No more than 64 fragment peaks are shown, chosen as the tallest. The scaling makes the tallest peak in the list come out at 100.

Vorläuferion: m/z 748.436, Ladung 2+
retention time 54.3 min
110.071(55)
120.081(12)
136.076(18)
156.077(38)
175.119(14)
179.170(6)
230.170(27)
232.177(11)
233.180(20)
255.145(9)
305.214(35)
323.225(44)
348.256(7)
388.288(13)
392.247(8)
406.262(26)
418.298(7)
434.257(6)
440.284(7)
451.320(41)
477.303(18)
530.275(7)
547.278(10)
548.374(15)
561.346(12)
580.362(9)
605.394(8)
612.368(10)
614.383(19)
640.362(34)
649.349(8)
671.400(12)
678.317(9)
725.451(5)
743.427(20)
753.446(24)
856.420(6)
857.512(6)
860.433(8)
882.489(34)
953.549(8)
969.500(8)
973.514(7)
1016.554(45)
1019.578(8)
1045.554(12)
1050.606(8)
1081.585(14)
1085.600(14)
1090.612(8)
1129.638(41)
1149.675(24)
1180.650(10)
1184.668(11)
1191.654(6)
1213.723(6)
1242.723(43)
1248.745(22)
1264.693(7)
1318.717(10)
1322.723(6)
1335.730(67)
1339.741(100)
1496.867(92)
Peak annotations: y(1) +K(+304.21) = 451.320, y(2) +Y = 614.383, y(3) +E = 743.427, y(5) +YI = 1019.578, y(6) +A = 1090.612, b(1) +(+304.21)-T = 406.262, b(2) +A = 477.303, b(3) +Y = 640.362, b(4) +I = 753.446, b(5) +E = 882.489, b(6) +Y = 1045.554, a(3) = 612.368, a(4) = 725.451, imm. Y = 136.076, whole tag = 305.214
Possible identities: {"(+304.21)-TAYIEYK(+304.21)": 0.99}
Calculated monoisotopic mass: 1494.8579 Da; Explained intensity: 25%; Bond coverage: 6 of 6; Precursor neutral mass: 1494.857 Da; Stretches of unproven order: none

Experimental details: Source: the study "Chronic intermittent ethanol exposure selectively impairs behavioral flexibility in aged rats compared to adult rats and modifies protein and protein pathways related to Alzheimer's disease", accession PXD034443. The origin of the sample is Rattus norvegicus. Conditions of this sample: material: hippocampus; time: aged (70 weeks old at start); tmt mix: ethanol gavage and water gavage rats; fraction: 17. The protease used was trypsin. Source instrument: Q Exactive HF.